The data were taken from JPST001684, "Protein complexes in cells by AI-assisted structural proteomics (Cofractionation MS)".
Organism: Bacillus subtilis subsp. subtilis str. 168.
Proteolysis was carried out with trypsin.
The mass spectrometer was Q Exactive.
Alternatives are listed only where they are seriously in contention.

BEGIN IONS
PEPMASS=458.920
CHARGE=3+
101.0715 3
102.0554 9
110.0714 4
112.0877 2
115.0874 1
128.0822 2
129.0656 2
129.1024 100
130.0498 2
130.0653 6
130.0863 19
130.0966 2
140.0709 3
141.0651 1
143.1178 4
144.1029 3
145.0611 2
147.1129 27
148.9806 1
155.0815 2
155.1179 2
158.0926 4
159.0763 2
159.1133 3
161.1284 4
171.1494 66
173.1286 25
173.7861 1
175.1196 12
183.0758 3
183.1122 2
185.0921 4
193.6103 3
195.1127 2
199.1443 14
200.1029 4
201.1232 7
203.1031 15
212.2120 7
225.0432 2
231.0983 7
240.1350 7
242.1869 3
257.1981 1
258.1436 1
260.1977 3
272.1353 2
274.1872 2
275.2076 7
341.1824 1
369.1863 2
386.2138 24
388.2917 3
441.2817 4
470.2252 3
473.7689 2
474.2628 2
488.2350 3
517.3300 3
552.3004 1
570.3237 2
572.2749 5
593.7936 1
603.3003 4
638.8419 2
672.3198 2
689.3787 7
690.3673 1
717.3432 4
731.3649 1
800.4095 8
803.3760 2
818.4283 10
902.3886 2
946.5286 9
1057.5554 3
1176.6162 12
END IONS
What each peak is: imm(E) at 102.0554 | y1-H2O at 129.1024 | y1-NH3 at 130.0863 | y1 at 147.1129 | a2 at 171.1494 | b2 at 199.1443 | y2-H2O at 257.1981 | y2 at 275.2076 | y3 at 388.2917 | y8²⁺ at 473.7689 | int(TEKE) at 488.2350 | y4 at 517.3300 | y6 at 689.3787 | y7-H2O at 800.4095 | y7 at 818.4283 | y8 at 946.5286 | y9-H2O at 1057.5554 | y10 at 1176.6162
Best candidate: VVTEKEGDELKK (almost certain)
Modifications: none
Elemental formula: C59H103N15O22
Intensity explained: 57%
Backbone bonds with an ion: 8 of 11
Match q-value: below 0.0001
Protein match: Putative RNase YutE (yutE, O32126)
Position in protein: 80-91
Species: Bacillus subtilis
Neutral mass: 1373.738 Da
Order not fixed by the main ion series: T3-E4, G7-D8